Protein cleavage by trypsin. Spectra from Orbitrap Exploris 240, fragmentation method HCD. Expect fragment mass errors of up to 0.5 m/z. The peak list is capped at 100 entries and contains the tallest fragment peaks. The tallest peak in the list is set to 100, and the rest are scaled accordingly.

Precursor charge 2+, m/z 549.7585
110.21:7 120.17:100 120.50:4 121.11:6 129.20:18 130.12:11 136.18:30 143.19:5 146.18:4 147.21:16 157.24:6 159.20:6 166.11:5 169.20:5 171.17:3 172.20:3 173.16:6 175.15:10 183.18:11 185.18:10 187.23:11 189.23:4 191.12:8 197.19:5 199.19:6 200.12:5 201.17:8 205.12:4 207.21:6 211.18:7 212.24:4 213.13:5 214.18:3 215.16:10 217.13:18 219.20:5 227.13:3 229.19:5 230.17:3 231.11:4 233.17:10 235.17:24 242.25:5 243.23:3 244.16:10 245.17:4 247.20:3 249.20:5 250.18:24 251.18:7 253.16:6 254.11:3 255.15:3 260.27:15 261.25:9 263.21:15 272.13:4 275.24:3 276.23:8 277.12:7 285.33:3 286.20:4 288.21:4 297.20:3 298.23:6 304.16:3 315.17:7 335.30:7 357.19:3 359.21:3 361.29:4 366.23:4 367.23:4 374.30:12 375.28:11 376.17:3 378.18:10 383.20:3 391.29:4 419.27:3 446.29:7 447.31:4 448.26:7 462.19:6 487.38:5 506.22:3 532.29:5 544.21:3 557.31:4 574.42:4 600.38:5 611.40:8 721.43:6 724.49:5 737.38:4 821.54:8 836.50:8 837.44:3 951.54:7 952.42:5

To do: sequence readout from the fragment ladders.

Given a precursor m/z of 549.7585 and a charge of 2+, the neutral mass equals 1097.502 Da.

Beginning at water plus a proton (19.018), read the y ions from the C-terminus:
y1 147.21: +128.19 = K/Q
y2 260.27: +113.06 = L/I
y3 375.28: +115.01 = D
y4 446.29: +71.01 = A
y5 574.42: +128.13 = K/Q
y6 721.43: +147.01 = F
y7 836.50: +115.07 = D
y8 951.54: +115.04 = D
Interval from the last y ion to the full peptide (MH+): 146.97 = F

Series: b; read from: N-terminus; start: a proton (1.007):
b2 263.21: +262.20 = a gap consistent with D + F, or D + M(+15.99), or M + M, or V + Y
b3 378.18: +114.97 = D

The peptide comes out as FDDFQADLK, calculated mass 1097.503 Da. The ladders do not distinguish L from I or K from Q.

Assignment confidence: 0.99
Ion assignments:
* 129.20 = y1-H2O
* 147.21 = y1
* 235.17 = a2
* 242.25 = y2-H2O
* 260.27 = y2
* 263.21 = b2
* 375.28 = y3
* 376.17 = y3 13C
* 378.18 = b3
* 446.29 = y4
* 557.31 = y5-NH3
* 574.42 = y5
* 721.43 = y6
* 836.50 = y7
* 837.44 = y7 13C
* 951.54 = y8